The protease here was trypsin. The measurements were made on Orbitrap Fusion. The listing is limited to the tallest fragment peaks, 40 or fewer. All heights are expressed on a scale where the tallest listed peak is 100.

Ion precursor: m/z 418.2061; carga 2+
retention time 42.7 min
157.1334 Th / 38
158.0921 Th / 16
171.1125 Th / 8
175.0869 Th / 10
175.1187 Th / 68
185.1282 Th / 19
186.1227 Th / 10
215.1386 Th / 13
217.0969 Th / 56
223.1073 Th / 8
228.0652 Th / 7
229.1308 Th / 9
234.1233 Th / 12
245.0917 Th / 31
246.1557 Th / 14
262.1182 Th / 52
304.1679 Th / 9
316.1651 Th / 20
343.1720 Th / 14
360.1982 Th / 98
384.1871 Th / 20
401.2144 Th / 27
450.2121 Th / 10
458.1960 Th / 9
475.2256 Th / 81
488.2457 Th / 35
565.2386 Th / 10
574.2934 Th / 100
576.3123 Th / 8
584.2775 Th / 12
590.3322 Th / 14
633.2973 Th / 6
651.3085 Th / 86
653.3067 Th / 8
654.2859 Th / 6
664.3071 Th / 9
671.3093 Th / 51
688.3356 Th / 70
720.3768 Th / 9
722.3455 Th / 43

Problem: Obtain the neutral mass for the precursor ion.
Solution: Using (m/z − 1.00728) × 2, the mass is 834.398 Da.

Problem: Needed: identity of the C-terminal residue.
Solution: Arginine (R)

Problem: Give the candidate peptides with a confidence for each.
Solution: FNVDNAR - 99%

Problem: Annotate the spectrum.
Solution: 574.2934 [y5]; 360.1982 [y3]; 475.2256 [y4]; 688.3356 [y6]; 175.1187 [y1]; 262.1182 [b2]; 671.3093 [y6-NH3]; 245.0917 [b2-NH3]; 158.0921 [y1-NH3]; 343.1720 [b3-H2O]; 246.1557 [y2]; 234.1233 [a2]; 229.1308 [y2-NH3]